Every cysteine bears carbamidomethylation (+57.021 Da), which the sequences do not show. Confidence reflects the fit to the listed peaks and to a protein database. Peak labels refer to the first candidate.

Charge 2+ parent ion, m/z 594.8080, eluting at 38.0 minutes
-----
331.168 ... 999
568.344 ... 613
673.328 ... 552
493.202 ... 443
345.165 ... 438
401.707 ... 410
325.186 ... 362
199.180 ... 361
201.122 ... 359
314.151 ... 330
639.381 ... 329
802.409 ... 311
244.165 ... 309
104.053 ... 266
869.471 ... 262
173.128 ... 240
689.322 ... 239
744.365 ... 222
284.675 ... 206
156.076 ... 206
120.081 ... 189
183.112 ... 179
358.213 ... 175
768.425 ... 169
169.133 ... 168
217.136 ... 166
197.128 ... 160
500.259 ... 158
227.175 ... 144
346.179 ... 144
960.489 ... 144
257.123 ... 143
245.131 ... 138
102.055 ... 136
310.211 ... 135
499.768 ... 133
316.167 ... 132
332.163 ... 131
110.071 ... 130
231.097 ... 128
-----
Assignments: 156.08 y1+ +H, 257.12 y2+ +T, 673.33 y6+, 744.37 y7+ +A, 201.12 b2+ +VT, 332.16 b3+ +M, 183.11 b2-H2O+, 314.15 b3-H2O+, 173.13 a2+, 316.17 int. MLA, 346.18 int. TML, 104.05 Imm-M, 110.07 Imm-H, 120.08 Imm-F
Candidate: VTMLAPAFTTH
Confidence: confident, 99%
Close rivals: none found
PTMs: none
Molecular formula: C54H85N13O15S
Calculated mass: 1187.6009 Da
Intensity explained: 31%
Backbone bonds with an ion: 6 of 10
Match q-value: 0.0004
Measured neutral mass: 1187.601 Da
Residues the ladder does not order: V1-T2, P6-T9

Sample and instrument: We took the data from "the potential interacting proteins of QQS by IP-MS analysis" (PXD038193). Biological source: Arabidopsis thaliana. Conditions of this sample: material: anthers; time: flower stage 12-15; genotype: QQS overexpression (35S:QQS-GFP); extract: anti-GFP immunoprecipitation. The sample was digested using trypsin. Precursors were fragmented using HCD; instrument: LTQ.